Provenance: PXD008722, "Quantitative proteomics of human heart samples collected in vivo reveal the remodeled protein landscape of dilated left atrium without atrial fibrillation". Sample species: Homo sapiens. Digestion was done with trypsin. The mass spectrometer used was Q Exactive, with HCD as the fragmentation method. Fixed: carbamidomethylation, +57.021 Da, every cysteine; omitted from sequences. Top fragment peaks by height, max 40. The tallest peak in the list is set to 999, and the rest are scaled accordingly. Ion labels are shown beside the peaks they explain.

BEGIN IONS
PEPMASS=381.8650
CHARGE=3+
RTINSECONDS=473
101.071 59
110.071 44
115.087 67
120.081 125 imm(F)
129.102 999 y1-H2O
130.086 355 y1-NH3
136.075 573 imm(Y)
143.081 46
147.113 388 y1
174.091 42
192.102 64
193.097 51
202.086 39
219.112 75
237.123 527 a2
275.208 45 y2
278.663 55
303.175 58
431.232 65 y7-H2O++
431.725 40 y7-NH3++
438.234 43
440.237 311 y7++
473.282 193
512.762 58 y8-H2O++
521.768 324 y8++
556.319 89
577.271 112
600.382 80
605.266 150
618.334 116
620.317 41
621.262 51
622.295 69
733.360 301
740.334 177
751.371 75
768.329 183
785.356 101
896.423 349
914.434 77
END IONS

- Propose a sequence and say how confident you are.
  TYDREGFKK (0.99)

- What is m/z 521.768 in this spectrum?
  The peak at m/z 521.768 is the ion y8++, which here means the last 8 residues (YDREGFKK), charge 2+.

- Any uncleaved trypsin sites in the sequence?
  Missed sites: 2, after R4 and K8.

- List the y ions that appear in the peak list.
  y1, y2, y7 and y8.

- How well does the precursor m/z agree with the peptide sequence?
  Expected m/z 381.8646; deviation +1.0 ppm.